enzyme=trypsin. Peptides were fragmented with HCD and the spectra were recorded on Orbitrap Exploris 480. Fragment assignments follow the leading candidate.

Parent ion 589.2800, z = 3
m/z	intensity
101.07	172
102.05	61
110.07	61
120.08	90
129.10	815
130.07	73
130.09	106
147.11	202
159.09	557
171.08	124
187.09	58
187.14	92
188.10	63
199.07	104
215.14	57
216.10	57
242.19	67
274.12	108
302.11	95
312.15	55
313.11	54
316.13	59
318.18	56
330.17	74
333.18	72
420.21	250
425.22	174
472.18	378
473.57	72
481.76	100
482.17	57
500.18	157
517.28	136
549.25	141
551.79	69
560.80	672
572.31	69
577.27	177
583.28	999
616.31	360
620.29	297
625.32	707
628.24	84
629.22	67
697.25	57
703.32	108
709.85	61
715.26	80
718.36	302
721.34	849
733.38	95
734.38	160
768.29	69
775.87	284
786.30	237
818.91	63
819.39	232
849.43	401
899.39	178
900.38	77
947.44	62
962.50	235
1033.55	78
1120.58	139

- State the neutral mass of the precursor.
  1764.818 Da, which is the difference m/z − 1.00728 multiplied by 3.

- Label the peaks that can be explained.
    147.11 y1 +K
  333.18 y3 +GE
  420.21 y4 +S
  549.25 y5 +E
  620.29 y6 +A
  721.34 y7 +T
  849.43 y8 +K
  425.22 y8 2+
  481.76 y9 2+ +L
  1033.55 y10 +A
  517.28 y10 2+
  1120.58 y11 +S
  560.80 y11 2+
  625.32 y12 2+ +E
  718.36 y13 2+ +W
  775.87 y14 2+ +D
  819.39 y15 2+ +S
  216.10 b2 +QS
  129.10 y1-H2O
  130.09 y1-NH3
  703.32 y7-H2O
  551.79 y11-H2O 2+
  616.31 y12-H2O 2+
  709.85 y13-NH3 2+
  199.07 b2-NH3
  313.11 b3-H2O
  500.18 b4-NH3
  628.24 b5-H2O
  629.22 b5-NH3
  786.30 b7-H2O
  899.39 b8-H2O
  900.38 b8-NH3
  101.07 a1
  188.10 a2
  583.28 parent-H2O 3+
  242.19 internal-LK
  316.13 internal-WE
  102.05 imm E
  159.09 imm W

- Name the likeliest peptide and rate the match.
    QSDWESALKTAESGEK (confidence 0.99)